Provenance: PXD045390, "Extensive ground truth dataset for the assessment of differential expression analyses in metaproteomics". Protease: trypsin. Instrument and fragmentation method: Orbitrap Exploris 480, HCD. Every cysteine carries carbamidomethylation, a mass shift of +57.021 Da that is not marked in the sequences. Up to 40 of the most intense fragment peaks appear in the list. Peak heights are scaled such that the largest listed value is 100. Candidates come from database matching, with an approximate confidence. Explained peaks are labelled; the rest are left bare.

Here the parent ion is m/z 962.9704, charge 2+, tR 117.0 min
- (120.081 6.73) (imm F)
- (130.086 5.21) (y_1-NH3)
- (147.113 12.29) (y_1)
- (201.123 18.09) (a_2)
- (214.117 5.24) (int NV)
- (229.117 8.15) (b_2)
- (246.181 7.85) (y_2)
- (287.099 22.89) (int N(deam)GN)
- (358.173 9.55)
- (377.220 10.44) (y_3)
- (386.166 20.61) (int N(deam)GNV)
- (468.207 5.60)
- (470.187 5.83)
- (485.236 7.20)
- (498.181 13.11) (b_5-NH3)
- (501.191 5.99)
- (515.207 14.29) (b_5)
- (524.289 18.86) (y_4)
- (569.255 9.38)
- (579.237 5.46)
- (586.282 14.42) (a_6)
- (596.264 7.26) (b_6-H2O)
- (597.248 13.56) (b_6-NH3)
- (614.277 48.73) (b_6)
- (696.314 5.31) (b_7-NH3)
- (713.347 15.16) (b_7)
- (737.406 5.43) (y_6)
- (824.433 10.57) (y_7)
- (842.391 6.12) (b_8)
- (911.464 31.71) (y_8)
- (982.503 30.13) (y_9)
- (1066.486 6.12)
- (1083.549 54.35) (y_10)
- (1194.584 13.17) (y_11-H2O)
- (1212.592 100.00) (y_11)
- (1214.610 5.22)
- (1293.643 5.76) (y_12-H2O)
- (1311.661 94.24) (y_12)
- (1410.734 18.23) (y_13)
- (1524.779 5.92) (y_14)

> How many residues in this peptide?
It has 18 residues.

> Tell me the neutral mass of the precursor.
That works out to 1923.926 Da: (m/z − 1.00728) × 2.

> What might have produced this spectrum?
DLN(deam)GNVVETASSNVFMVK
Certainty: 95%

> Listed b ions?
b2, b5, b6, b7 and b8.